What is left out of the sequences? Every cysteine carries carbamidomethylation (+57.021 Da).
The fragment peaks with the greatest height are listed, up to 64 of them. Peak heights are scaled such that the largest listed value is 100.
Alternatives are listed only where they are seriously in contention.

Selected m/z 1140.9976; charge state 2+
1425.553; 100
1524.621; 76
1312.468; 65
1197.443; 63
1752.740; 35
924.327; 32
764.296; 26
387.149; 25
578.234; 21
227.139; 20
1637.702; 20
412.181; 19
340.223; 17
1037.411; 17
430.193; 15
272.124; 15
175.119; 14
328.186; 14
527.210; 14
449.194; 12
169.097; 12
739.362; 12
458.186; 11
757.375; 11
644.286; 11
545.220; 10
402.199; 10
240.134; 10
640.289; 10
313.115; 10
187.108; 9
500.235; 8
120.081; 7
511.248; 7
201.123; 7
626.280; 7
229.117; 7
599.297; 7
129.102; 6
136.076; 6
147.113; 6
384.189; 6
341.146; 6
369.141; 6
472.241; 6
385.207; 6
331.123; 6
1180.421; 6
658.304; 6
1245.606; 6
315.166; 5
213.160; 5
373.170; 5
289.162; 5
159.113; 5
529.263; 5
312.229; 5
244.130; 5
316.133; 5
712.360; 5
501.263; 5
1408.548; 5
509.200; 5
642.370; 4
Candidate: VSADGVDIVLDCLCGEECNR (confident)
Chemical formula: C90H149N27O36S3; Calculated monoisotopic mass: 2279.9821 Da; Mass error: -0.6 ppm; Explained intensity: 78%; Bond coverage: 16 of 19; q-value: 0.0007
Peak assignments:
1425.553; 100 y11
1524.621; 76 y12
1312.468; 65 y10
1197.443; 63 y9
1752.740; 35 y14
924.327; 32 y7
764.296; 26 y6
387.149; 25 DGVD internal
578.234; 21 y4
227.139; 20 unassigned
1637.702; 20 y13
412.181; 19 b5-H2O
340.223; 17 unassigned
1037.411; 17 y8
430.193; 15 b5
272.124; 15 DGV internal
175.119; 14 y1
328.186; 14 VDI internal
527.210; 14 unassigned
449.194; 12 y3
169.097; 12 b2-H2O
739.362; 12 b8-H2O
458.186; 11 unassigned
757.375; 11 b8
644.286; 11 b7
545.220; 10 unassigned
402.199; 10 a5
240.134; 10 b3-H2O
640.289; 10 unassigned
313.115; 10 unassigned
187.108; 9 b2
500.235; 8 unassigned
120.081; 7 unassigned
511.248; 7 b6-H2O
201.123; 7 DI-CO internal
626.280; 7 b7-H2O
229.117; 7 DI internal
599.297; 7 unassigned
129.102; 6 unassigned
136.076; 6 unassigned
147.113; 6 unassigned
384.189; 6 unassigned
341.146; 6 unassigned
369.141; 6 unassigned
472.241; 6 unassigned
385.207; 6 GVDI internal
331.123; 6 SADG internal
1180.421; 6 y9-NH3
658.304; 6 unassigned
1245.606; 6 unassigned
315.166; 5 unassigned
213.160; 5 IV internal
373.170; 5 b4
289.162; 5 y2
159.113; 5 a2
529.263; 5 b6
312.229; 5 unassigned
244.130; 5 unassigned
316.133; 5 unassigned
712.360; 5 unassigned
501.263; 5 a6
1408.548; 5 unassigned
509.200; 5 unassigned
642.370; 4 unassigned

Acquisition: Species in the dataset: Spodoptera frugiperda and Trichoplusia ni. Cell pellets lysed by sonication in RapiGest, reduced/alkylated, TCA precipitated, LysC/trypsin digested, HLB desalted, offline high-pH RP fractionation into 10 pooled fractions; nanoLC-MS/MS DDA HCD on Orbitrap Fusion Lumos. Digestion enzyme: trypsin. Where isotope peaks gave a fragment's charge, it was converted to its singly charged m/z.